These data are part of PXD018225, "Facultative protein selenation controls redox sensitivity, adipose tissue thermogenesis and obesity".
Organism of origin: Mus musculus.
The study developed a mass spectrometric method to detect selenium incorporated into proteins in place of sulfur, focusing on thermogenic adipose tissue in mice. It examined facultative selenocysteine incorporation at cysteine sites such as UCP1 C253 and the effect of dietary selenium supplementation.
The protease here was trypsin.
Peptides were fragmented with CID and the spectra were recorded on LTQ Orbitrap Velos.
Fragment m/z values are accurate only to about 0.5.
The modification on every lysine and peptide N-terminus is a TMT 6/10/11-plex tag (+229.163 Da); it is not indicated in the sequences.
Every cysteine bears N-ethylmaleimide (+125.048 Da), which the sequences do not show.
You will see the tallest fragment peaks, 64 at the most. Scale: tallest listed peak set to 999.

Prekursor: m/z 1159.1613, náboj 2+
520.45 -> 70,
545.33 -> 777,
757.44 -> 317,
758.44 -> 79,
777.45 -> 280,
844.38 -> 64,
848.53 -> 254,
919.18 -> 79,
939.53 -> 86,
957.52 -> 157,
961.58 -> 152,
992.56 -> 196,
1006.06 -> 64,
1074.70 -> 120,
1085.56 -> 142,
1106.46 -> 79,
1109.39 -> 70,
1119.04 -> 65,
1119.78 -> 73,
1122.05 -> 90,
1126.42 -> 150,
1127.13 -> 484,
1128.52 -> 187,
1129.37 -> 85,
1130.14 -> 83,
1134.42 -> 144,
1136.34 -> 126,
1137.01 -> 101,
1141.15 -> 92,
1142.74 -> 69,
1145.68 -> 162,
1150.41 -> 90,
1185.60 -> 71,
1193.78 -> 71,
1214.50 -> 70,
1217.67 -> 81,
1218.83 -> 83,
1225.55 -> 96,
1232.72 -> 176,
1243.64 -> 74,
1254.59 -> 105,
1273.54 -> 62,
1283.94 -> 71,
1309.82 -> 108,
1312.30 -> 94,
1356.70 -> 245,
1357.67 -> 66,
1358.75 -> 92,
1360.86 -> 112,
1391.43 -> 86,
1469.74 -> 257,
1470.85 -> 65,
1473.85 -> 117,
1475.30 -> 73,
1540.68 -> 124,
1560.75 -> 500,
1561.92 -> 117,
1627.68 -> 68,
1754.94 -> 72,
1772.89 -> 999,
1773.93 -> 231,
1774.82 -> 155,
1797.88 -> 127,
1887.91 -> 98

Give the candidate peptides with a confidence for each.
  SIDPDSIQSALLASGLGSK: 0.99

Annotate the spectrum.
y3 (520.45); b3 (545.33); b5 (757.44); b5 iso1 (758.44); y6 (777.45); b6 (844.38); y7 (848.53); b7-H2O (939.53); b7 (957.52); y8 (961.58); y9 (1074.70); b8 (1085.56); y10 (1145.68); parent-H2O++ (1150.41); b10-H2O (1225.55); y11 (1232.72); b10 (1243.64); b11 (1356.70); b11 iso1 (1357.67); y12 (1360.86); b12 (1469.74); b12 iso1 (1470.85); y13 (1473.85); b13 (1540.68); y14 (1560.75); y14 iso1 (1561.92); y16-H2O (1754.94); y16 (1772.89); y16 iso1 (1773.93); b16 (1797.88); y17 (1887.91)

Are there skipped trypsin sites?
None.

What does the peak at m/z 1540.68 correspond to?
The signal at m/z 1540.68 is annotated b13: the first 13 residues (SIDPDSIQSALLA), charge 1+.

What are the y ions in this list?
y3, y6, y7, y8, y9, y10, y11, y12, y13, y14, y16 and y17.